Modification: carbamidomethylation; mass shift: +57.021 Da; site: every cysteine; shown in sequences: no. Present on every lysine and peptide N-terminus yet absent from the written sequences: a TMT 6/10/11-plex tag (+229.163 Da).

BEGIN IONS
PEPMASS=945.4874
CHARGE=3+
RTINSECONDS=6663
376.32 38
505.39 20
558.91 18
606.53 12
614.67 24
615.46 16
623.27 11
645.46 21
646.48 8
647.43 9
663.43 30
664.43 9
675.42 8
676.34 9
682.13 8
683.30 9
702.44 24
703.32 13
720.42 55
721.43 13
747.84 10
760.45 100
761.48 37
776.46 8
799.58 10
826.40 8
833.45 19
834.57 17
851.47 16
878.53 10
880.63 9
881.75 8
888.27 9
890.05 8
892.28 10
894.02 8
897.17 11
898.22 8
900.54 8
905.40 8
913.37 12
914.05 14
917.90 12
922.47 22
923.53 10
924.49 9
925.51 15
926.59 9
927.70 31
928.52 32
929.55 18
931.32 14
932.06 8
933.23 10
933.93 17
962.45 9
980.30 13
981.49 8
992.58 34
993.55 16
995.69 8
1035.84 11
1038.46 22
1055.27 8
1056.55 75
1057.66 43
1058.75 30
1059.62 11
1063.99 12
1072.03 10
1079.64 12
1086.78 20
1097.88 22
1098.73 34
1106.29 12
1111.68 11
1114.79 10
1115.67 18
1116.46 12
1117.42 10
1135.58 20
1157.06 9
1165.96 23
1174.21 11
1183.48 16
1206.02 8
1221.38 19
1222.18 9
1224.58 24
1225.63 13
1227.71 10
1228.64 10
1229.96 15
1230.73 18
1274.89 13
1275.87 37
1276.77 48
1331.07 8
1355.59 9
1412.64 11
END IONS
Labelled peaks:
376.32	y1+
505.39	y2+
606.53	y3+
647.43	b4+
663.43	y4+
664.43	y4+ iso1
702.44	y5-H2O+
703.32	y5-H2O+ iso1
720.42	y5+
721.43	y5+ iso1
760.45	b5+
761.48	b5+ iso1
833.45	y6-H2O+
851.47	y6+
878.53	b14++
890.05	y14++
900.54	a7+
928.52	b7+
929.55	b7+ iso1
992.58	b16++
1056.55	b8+
1057.66	b8+ iso1
1079.64	y8+
1086.78	b18++
Interpretation: SMQALPAQPESLCIVEMGGTEK
Reliability: almost certain
Modifications: only the fixed ones; Elemental formula: C115[13C]8H206N28[15N]2O39S3; Explained intensity: 38%; Backbone bonds with an ion: 11 of 21

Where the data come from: organism=Homo sapiens. Sample details: fraction: 5. Proteins were subjected to digestion with trypsin. Precursors were fragmented using CID; instrument: Orbitrap Fusion Lumos. Fragment tolerance: 0.5 m/z.